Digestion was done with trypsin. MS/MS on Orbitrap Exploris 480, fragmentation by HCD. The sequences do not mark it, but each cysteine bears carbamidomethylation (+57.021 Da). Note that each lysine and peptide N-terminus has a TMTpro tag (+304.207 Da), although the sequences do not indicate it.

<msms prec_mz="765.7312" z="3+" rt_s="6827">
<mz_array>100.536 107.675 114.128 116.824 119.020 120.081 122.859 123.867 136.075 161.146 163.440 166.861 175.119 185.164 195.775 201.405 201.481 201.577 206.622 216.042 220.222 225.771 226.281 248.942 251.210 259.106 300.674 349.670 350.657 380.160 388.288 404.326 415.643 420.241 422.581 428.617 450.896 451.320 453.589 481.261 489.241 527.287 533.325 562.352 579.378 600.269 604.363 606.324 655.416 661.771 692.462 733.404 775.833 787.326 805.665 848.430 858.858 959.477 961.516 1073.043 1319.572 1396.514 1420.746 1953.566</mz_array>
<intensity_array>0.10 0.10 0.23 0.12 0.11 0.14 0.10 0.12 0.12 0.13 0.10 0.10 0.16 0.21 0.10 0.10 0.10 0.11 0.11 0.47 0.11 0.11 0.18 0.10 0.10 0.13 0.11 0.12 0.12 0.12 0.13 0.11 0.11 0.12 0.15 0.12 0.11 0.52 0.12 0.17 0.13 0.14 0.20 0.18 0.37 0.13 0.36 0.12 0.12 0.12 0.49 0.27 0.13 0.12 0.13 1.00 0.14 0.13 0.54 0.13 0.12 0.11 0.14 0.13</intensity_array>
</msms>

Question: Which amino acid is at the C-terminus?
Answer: Lysine, symbol K.

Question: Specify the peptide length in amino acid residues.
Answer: Number of residues: 14.

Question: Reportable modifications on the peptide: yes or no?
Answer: Yes. The peptide carries the following: phosphorylation on Y7.

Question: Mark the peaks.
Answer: y1 (451.32); y2 (579.38); y3 (692.46); b1 (420.24); b2 (533.33); b3 (604.36); b4 (733.40); b5 (848.43); b6 (961.52); b8 (1319.57); y2-NH3 (562.35); Imm-Y (136.08); Imm-Y(ph) (216.04)

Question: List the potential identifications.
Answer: DLAEDLY[+79.9663]DGQVLQK, 99%

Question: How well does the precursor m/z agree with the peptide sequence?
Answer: The theoretical m/z is 765.7304, which gives an error of +1.1 ppm.

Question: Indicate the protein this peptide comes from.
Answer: Alpha-parvin (PARVA, Q9NVD7), residues 118 to 131.

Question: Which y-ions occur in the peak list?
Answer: y1, y2 and y3.

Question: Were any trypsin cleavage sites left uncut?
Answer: None were missed.